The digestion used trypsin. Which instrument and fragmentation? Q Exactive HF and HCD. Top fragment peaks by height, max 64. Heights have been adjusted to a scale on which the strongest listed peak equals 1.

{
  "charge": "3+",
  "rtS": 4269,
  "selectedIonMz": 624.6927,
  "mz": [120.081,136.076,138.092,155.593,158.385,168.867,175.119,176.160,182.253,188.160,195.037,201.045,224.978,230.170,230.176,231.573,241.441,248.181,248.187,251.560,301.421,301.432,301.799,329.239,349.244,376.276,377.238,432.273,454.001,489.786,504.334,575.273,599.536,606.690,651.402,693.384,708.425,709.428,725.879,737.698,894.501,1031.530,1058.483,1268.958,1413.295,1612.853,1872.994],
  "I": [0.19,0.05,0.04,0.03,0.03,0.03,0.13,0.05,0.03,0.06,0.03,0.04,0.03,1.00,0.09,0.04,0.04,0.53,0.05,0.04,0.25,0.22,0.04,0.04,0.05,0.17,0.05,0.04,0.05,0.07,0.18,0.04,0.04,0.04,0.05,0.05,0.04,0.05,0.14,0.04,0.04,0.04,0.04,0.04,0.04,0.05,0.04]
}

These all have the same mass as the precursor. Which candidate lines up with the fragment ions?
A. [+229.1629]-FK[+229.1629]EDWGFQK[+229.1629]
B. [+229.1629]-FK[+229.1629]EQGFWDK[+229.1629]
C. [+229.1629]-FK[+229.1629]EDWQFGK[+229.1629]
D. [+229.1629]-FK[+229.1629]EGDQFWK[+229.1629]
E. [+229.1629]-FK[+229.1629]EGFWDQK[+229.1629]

Answer: A

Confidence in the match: very high
Ions assigned: immonium F 120.081 | whole tag 230.170 | a1 349.244 | y1 376.276 | b1 377.238 | b3++ 432.273 | b4++ 489.786 | y2 504.334 | y3 651.402 | y4 708.425 | y5 894.501